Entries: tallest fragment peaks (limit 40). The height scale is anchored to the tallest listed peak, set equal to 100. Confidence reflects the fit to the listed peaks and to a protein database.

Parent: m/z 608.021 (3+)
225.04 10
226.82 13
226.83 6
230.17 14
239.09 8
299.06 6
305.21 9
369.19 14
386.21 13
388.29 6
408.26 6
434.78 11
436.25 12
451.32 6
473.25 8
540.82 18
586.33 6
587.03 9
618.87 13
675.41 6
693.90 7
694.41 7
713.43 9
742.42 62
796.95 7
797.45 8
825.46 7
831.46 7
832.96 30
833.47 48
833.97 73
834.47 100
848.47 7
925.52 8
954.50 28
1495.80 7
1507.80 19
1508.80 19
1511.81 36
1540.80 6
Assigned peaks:
386.21,y4
473.25,y5
586.33,y6
742.42,y8
954.50,y10
693.90,y11 2+
436.25,b1
434.78,b2 2+
540.82,b4 2+
618.87,b6 2+
675.41,b7 2+
369.19,y4-NH3
408.26,a1
305.21,cleaved tag
694.41,y11 2+ iso1
Proposed peptide: [+304.2071]-MK[+304.2071]PDGVISPGGR
Certainty: almost certain
Formula: C67[13C]14H138N18[15N]4O22S; Monoisotopic mass: 1821.0428 Da; Share of listed intensity explained: 32%; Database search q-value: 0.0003; Residues whose order the peaks leave open: P3-D4, G5-V6, P9-R12

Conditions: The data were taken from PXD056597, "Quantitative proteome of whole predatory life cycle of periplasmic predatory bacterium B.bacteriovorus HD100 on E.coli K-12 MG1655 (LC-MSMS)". The analysed material came from Bdellovibrio bacteriovorus HD100. Sample conditions: strain: HD100 and K-12 MG1655; material: cell pellet; genotype: wild type; medium: Ca/HEPES buffer. The digestion used trypsin. Note that the instrument was Orbitrap Fusion Lumos.